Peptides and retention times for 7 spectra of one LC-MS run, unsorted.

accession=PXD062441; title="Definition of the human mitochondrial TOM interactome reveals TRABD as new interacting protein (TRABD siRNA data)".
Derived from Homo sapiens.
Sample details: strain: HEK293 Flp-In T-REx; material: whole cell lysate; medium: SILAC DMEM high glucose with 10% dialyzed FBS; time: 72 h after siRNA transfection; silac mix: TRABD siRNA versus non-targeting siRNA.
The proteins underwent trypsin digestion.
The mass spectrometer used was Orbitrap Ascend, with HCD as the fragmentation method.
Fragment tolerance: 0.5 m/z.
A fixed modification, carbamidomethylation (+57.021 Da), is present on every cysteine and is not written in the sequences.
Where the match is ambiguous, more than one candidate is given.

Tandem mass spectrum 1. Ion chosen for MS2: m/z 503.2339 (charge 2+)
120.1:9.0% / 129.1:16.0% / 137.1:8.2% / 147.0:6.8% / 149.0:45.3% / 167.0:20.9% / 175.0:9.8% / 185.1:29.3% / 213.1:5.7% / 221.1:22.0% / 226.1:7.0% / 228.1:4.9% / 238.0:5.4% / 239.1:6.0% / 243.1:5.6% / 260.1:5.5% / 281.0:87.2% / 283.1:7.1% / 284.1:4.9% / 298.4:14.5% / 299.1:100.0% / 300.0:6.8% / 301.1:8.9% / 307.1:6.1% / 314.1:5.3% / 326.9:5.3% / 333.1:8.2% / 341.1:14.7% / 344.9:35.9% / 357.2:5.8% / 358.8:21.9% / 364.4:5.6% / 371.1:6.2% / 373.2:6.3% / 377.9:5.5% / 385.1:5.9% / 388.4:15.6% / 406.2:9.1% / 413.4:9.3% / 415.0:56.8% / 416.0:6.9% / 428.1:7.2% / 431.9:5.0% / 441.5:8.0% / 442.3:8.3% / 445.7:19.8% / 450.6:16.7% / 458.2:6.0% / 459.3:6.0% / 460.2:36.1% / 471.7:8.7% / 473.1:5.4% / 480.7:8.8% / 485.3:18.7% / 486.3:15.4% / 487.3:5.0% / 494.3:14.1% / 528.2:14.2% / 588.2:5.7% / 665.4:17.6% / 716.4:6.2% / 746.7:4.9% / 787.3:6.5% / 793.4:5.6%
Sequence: DPQHDLDR[Label:13C(6)15N(4)]
Confidence in the match: confident, 99%
Matched peaks:
413.4 → y3
528.2 → y4
665.4 → y5
333.1 → y5²⁺
445.7 → y7²⁺
213.1 → b2
341.1 → b3
167.0 → y1-H2O
283.1 → y2-NH3
460.2 → b4-H2O
185.1 → y1 or a2
494.3 → parent-H2O²⁺
RT (min): 15.2

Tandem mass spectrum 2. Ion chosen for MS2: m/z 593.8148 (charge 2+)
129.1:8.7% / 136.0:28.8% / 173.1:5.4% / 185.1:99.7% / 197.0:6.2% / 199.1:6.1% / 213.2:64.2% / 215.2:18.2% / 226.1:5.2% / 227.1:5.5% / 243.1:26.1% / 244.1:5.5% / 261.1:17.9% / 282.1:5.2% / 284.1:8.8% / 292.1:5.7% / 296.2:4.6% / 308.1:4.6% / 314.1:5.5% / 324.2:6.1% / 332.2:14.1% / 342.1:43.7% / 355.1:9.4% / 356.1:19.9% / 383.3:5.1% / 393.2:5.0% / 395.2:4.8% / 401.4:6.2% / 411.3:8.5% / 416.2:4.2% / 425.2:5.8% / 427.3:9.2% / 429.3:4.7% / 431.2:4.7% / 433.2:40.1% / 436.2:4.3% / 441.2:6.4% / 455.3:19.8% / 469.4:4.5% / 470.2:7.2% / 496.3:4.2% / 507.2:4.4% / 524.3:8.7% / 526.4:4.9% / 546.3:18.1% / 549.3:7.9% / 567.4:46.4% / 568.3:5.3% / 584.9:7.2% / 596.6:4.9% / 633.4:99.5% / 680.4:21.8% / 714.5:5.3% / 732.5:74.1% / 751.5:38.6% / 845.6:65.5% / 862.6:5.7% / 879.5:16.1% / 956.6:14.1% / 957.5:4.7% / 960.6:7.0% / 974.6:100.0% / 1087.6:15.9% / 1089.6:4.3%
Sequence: SGYQALPWVR[Label:13C(6)15N(4)]
Confidence in the match: confident, 99%
Matched peaks:
185.1 → y1
284.1 → y2
470.2 → y3
567.4 → y4
680.4 → y5
751.5 → y6
879.5 → y7
308.1 → b3
436.2 → b4
507.2 → b5
549.3 → y4-H2O
862.6 → y7-NH3
584.9 → parent-H2O²⁺
136.0 → Imm-Y
568.3 → y4+i
RT (min): 53.5

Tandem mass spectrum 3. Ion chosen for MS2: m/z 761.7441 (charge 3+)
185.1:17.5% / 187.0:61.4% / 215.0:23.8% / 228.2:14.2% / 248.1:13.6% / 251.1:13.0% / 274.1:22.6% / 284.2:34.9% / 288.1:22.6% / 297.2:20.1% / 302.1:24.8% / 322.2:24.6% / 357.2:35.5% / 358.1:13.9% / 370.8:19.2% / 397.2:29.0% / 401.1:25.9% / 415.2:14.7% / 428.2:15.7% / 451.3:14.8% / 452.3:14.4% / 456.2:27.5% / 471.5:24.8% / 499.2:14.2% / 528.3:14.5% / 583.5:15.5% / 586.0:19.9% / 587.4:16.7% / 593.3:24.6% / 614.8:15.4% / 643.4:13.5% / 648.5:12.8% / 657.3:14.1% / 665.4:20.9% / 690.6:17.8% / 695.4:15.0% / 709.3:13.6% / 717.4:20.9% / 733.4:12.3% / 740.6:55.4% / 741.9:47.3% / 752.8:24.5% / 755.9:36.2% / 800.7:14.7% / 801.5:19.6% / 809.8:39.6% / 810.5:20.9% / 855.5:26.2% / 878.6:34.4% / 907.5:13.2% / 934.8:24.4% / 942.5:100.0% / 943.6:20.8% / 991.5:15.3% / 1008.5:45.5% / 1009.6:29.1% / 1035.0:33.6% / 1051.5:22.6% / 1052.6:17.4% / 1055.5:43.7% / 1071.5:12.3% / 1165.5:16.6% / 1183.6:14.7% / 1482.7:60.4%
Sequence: DVSLLHK[Label:13C(6)15N(2)]PTTQISDFHVATR[Label:13C(6)15N(4)]
Confidence in the match: confident, 99%
Matched peaks:
185.1 → y1
357.2 → y3
456.2 → y4
593.3 → y5
297.2 → y5²⁺
740.6 → y6
370.8 → y6²⁺
855.5 → y7
428.2 → y7²⁺
942.5 → y8
1055.5 → y9
1183.6 → y10
1482.7 → y13
741.9 → y13²⁺
809.8 → y14²⁺
878.6 → y15²⁺
586.0 → y15³⁺
991.5 → y17²⁺
1035.0 → y18²⁺
690.6 → y18³⁺
215.0 → b2
302.1 → b3
415.2 → b4
528.3 → b5
665.4 → b6
801.5 → b7
614.8 → b11²⁺
284.2 → b3-H2O
397.2 → b4-H2O
187.0 → a2
274.1 → a3
755.9 → parent-H2O³⁺
943.6 → y8+i
RT (min): 53.1

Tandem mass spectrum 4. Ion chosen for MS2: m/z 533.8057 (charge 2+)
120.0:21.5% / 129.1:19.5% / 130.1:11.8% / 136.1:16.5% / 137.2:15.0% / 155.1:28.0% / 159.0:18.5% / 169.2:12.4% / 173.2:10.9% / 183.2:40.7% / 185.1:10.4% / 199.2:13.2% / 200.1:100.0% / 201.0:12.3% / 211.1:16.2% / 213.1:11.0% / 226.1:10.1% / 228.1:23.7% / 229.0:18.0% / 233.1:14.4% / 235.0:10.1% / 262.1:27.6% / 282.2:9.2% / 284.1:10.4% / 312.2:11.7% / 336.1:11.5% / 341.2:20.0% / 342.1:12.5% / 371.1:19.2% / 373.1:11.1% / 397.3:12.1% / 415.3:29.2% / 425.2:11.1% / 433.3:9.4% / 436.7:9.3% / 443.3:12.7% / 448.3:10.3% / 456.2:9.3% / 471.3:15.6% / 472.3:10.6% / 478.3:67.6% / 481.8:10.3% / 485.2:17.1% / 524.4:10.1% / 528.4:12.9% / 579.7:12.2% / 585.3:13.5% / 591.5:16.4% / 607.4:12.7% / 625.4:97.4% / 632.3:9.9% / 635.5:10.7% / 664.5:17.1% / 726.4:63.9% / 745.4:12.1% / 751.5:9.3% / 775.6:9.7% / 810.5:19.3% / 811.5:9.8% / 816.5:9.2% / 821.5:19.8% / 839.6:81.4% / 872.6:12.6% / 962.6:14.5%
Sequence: NLLTPLMEK[Label:13C(6)15N(2)]
Confidence in the match: confident, 99%
Matched peaks:
155.1 → y1
284.1 → y2
415.3 → y3
528.4 → y4
625.4 → y5
726.4 → y6
839.6 → y7
228.1 → b2
341.2 → b3
397.3 → y3-H2O
607.4 → y5-H2O
821.5 → y7-H2O
211.1 → b2-NH3
425.2 → b4-NH3
200.1 → a2
RT (min): 54.2

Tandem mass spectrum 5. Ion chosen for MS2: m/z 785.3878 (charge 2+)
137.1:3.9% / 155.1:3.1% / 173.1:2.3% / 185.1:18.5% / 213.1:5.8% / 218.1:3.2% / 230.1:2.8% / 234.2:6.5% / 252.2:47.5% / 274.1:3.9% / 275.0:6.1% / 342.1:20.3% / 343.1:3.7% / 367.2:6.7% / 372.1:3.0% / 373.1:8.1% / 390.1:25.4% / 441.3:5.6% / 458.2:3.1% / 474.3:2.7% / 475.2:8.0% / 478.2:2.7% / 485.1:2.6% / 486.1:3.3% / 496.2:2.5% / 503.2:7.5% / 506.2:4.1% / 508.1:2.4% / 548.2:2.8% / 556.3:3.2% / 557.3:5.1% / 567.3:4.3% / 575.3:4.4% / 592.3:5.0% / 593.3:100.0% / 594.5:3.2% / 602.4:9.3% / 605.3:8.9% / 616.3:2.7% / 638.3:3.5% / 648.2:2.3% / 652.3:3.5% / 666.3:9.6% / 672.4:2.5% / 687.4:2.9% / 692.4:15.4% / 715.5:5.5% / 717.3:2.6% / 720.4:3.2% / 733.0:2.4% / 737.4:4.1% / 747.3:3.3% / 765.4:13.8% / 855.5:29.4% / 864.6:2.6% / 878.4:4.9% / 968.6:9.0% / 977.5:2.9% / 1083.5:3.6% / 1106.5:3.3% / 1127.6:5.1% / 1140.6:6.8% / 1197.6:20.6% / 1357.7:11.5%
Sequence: VLCGGDIYVPEDPK[Label:13C(6)15N(2)]
Confidence in the match: confident, 99%
Matched peaks:
155.1 → y1
252.2 → y2
367.2 → y3
496.2 → y4
593.3 → y5
692.4 → y6
855.5 → y7
968.6 → y8
1083.5 → y9
1140.6 → y10
1197.6 → y11
1357.7 → y12
213.1 → b2
373.1 → b3
602.4 → b6
715.5 → b7
878.4 → b8
977.5 → b9
137.1 → y1-H2O
234.2 → y2-H2O
478.2 → y4-H2O
575.3 → y5-H2O
185.1 → a2
687.4 → a7
594.5 → y5+i
RT (min): 46.8

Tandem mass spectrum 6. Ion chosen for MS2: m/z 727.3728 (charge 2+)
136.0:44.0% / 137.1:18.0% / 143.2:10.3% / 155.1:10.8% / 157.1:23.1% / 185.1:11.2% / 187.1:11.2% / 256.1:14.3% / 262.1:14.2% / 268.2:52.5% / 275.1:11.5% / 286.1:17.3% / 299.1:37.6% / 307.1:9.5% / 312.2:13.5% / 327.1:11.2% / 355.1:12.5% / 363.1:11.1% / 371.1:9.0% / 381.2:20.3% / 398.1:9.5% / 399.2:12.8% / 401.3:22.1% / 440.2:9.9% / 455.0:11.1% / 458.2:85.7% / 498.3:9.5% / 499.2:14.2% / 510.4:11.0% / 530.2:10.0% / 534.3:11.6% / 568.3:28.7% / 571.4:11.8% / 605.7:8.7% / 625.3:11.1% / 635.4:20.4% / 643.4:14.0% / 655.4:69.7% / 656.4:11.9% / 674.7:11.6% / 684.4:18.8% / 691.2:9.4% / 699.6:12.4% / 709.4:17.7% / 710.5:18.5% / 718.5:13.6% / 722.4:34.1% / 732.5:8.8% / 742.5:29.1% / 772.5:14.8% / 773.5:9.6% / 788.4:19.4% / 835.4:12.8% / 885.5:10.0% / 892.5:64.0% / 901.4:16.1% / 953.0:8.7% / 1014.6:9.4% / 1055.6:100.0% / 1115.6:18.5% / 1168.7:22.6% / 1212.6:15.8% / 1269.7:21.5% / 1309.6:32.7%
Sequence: SPTLYGISHDDLK[Label:13C(6)15N(2)]
Confidence in the match: confident, 99%
Matched peaks:
155.1 → y1
498.3 → y4
635.4 → y5
722.4 → y6
835.4 → y7
892.5 → y8
1055.6 → y9
1168.7 → y10
1269.7 → y11
185.1 → b2
286.1 → b3
399.2 → b4
732.5 → b7
381.2 → b4-H2O
157.1 → a2
534.3 → a5
268.2 → y2 or b3-H2O
718.5 → parent-H2O²⁺
136.0 → Imm-Y
RT (min): 43.0

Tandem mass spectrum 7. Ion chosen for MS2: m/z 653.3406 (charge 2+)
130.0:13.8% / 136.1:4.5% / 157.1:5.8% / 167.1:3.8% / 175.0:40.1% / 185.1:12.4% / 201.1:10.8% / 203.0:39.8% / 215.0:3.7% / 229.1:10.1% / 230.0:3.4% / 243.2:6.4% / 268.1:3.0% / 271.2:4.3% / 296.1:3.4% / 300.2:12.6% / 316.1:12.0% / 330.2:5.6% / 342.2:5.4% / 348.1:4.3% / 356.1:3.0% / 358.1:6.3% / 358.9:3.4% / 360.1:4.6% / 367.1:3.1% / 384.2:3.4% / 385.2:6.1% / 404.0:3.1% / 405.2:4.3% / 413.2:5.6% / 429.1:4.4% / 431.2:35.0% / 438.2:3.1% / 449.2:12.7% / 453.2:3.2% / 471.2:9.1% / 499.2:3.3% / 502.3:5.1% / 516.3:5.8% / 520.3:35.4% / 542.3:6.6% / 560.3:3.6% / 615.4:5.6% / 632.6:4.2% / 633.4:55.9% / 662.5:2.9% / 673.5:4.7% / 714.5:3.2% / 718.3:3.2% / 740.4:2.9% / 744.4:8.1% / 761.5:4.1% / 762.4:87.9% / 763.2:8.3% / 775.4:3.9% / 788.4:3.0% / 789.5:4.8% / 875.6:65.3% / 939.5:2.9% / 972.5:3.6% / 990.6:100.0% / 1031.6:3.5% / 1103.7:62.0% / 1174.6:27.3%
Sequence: MALDIEIATYR[Label:13C(6)15N(4)]
Confidence in the match: confident, 99%
Matched peaks:
185.1 → y1
348.1 → y2
449.2 → y3
520.3 → y4
633.4 → y5
762.4 → y6
875.6 → y7
438.2 → y7²⁺
990.6 → y8
1103.7 → y9
1174.6 → y10
203.0 → b2
316.1 → b3
431.2 → b4
673.5 → b6
167.1 → y1-H2O
330.2 → y2-H2O
502.3 → y4-H2O
615.4 → y5-H2O
744.4 → y6-H2O
972.5 → y8-H2O
413.2 → b4-H2O
175.0 → a2
516.3 → a5
136.1 → Imm-Y
RT (min): 60.8